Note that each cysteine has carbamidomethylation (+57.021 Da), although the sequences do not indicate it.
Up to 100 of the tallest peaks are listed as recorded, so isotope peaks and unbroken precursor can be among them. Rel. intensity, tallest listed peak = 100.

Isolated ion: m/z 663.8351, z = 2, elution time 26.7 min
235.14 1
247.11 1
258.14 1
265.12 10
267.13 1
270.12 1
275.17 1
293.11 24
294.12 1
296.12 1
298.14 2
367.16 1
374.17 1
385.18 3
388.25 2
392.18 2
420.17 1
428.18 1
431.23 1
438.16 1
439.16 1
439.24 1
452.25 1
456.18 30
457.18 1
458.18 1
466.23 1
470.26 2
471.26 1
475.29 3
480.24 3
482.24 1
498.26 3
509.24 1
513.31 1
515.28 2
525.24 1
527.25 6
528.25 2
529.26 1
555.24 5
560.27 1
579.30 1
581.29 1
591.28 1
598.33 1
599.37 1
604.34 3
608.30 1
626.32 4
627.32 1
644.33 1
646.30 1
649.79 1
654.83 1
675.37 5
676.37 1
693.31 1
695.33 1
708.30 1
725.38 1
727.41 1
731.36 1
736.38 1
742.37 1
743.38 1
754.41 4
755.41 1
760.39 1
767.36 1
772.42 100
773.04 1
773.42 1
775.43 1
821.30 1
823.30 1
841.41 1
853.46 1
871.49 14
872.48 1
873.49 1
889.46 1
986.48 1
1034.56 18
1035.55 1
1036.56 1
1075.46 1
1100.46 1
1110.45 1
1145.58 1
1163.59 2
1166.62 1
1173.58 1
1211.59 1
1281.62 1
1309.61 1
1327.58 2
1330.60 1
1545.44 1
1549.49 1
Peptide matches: {"YEYVPAESIQK": "99%"}
PTMs: none
Elemental formula: C61H91N13O20
Matched intensity: 85%
Backbone bonds with an ion: 9 of 10
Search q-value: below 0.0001
From protein: Peptidase T (pepT, A0A1M5PV13)
Taxon: Flavobacterium johnsoniae
Assignments: {"772.42": "y7", "456.18": "b3", "293.11": "b2", "1034.56": "y9", "871.49": "y8", "265.12": "a2", "527.25": "a4", "555.24": "b4", "675.37": "y6", "626.32": "internal PAESIQ", "754.41": "y7-H2O", "475.29": "y4", "498.26": "internal PAESI", "604.34": "y5", "392.18": "internal EYV", "1163.59": "y10", "528.25": "a4 M+1", "388.25": "y3", "1035.55": "y9 M+1", "872.48": "y8 M+1", "1036.56": "y9 M+2", "755.41": "y7-H2O M+1", "773.42": "y7 M+1", "627.32": "internal PAESIQ M+1", "275.17": "y2", "1145.58": "y10-H2O", "457.18": "b3 M+1", "438.16": "b3-H2O", "258.14": "y2-NH3", "374.17": "internal EYV-H2O", "873.49": "y8 M+2", "676.37": "y6 M+1", "428.18": "a3", "294.12": "b2 M+1", "458.18": "b3 M+2", "654.83": "precursor-H2O++", "529.26": "a4 M+2", "431.23": "internal YVPA", "439.16": "b3-H2O M+1"}

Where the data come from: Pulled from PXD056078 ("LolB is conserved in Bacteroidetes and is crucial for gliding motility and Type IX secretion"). Sample from Flavobacterium johnsoniae. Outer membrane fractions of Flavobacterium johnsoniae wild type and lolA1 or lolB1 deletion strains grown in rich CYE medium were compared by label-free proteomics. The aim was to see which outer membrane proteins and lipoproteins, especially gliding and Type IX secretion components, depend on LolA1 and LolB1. Digested with trypsin. Analysis was carried out on timsTOF Pro.